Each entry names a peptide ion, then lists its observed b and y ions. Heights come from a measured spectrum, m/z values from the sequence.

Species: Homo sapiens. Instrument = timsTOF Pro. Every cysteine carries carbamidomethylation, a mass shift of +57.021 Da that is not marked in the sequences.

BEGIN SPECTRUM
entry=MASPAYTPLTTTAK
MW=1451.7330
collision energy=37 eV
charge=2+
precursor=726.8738
#Mass,relative abundance,ion
521.2930,51.3,y5
621.2701,58.3,b6
731.4298,99.1,y7
819.3705,65.2,b8
832.4775,100.0,y8
995.5408,15.6,y9
1066.5779,42.6,y10
1163.6306,16.5,y11
END SPECTRUM

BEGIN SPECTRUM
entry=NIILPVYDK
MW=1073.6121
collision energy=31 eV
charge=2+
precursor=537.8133
#Mass,relative abundance,ion
228.1343,44.1,b2
262.1397,18.1,y2
425.2031,65.0,y3
524.2715,39.6,y4
621.3243,100.0,y5
734.4083,48.0,y6
847.4924,67.2,y7
END SPECTRUM

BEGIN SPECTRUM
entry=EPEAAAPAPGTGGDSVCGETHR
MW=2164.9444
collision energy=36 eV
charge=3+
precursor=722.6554
#Mass,relative abundance,ion
498.2195,47.9,b5
569.2566,40.4,b6
599.2896,45.9,y5
638.2728,60.9,y12 2+
666.3093,41.8,b7
715.3099,89.1,y14 2+
737.3464,100.0,b8
759.3203,55.5,y6
799.3548,74.7,y16 2+
834.8734,63.7,y17 2+
858.3887,35.6,y7
870.3919,49.3,y18 2+
945.4207,34.3,y8
1174.4906,39.7,y11
1332.5597,36.3,y13
1429.6124,52.7,y14
1500.6495,30.1,y15
END SPECTRUM

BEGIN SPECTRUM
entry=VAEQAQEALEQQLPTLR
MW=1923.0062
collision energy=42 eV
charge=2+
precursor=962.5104
#Mass,relative abundance,ion
428.2140,64.1,b4
486.3035,100.0,y4
499.2511,51.4,b5
599.3875,67.6,y5
627.3097,41.6,b6
727.4461,57.0,y6
756.3522,62.7,b7
855.5047,47.2,y7
984.5473,66.9,y8
1069.5160,54.9,b10
1097.6313,7.0,y9
1168.6685,26.8,y10
1197.5746,7.0,b11
1297.7111,15.5,y11
1325.6332,26.8,b12
END SPECTRUM

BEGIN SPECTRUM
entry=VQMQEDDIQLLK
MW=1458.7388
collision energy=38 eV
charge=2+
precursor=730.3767
#Mass,relative abundance,ion
228.1343,100.0,b2
260.1969,55.9,y2
373.2809,74.0,y3
487.2333,68.8,b4
501.3395,57.1,y4
614.4236,57.1,y5
729.4505,47.4,y6
844.4775,68.2,y7
846.3298,45.5,b7
959.4139,11.7,b8
973.5201,35.7,y8
1101.5786,50.0,y9
1232.6191,41.6,y10
END SPECTRUM